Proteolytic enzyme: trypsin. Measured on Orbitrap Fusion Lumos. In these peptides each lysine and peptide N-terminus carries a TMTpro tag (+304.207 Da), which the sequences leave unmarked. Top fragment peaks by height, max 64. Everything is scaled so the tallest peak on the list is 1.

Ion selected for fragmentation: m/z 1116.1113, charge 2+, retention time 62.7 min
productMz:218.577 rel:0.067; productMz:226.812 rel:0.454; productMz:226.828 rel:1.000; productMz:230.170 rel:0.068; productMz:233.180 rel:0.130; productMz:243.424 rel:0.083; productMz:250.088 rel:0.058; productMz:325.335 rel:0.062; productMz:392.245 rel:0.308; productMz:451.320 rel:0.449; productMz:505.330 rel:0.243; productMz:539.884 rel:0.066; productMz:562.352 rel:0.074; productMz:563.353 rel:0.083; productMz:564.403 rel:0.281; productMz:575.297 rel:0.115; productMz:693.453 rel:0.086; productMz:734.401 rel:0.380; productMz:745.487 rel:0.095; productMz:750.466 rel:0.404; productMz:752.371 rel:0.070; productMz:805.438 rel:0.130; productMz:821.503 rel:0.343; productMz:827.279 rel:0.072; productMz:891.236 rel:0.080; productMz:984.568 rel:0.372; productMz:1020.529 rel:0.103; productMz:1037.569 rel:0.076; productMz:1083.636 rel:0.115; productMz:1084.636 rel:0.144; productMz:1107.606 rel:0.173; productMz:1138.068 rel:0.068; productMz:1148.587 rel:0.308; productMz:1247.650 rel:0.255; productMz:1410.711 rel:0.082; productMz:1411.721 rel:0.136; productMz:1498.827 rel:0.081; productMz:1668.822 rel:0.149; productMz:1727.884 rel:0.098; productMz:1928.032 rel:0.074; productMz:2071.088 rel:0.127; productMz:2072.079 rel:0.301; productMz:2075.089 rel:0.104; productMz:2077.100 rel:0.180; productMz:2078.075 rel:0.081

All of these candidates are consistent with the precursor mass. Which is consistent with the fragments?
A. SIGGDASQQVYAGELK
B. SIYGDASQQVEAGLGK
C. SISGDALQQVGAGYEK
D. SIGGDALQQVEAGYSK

A, SIGGDASQQVYAGELK.

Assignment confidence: 99%
Peak annotations: b1 = 392.245; y1 = 451.320; b2 = 505.330; b3 = 562.352; y2 = 564.403; y3 = 693.453; b5 = 734.401; y4 = 750.466; b6 = 805.438; y5 = 821.503; y6 = 984.568; b8 = 1020.529; y7 = 1083.636; y7 M+1 = 1084.636; prec-NH3++ = 1107.606; b9 = 1148.587; b10 = 1247.650; b11 = 1410.711; b11 M+1 = 1411.721